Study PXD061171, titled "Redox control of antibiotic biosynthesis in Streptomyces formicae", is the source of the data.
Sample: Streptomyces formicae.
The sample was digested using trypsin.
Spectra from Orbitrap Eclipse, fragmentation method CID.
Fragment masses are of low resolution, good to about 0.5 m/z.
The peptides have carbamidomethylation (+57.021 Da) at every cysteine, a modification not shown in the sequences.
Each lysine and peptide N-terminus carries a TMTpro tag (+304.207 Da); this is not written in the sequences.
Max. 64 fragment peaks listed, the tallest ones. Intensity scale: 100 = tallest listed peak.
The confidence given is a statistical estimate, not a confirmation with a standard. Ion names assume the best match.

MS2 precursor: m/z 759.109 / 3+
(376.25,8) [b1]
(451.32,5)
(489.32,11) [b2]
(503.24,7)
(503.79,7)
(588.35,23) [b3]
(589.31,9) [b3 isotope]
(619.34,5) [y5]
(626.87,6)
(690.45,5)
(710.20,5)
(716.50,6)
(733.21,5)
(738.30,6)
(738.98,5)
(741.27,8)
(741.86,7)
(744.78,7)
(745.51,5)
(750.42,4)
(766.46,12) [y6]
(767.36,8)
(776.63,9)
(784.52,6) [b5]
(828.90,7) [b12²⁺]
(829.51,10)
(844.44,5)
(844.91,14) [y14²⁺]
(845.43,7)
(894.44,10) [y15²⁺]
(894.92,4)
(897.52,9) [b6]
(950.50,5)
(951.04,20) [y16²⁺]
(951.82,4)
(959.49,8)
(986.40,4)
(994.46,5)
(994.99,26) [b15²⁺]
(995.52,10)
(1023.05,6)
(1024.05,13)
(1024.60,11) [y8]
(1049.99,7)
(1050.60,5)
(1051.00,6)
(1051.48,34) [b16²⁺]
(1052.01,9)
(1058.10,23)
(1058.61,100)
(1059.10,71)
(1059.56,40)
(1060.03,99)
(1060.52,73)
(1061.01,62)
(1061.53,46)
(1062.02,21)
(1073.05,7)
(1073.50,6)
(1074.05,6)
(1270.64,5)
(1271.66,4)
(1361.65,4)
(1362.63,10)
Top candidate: AIVPVLPTREEFPYAIR
Probability: 90%
Other candidates: none
Modifications: only the fixed ones
Chemical formula: C101[13C]7H172N24[15N]2O27
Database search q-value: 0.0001
Source protein: Polyribonucleotide nucleotidyltransferase (pnp, A0ABY3WHJ1)
Protein positions: 434-450
Protein's organism: Streptomyces formicae
Neutral mass: 2274.305 Da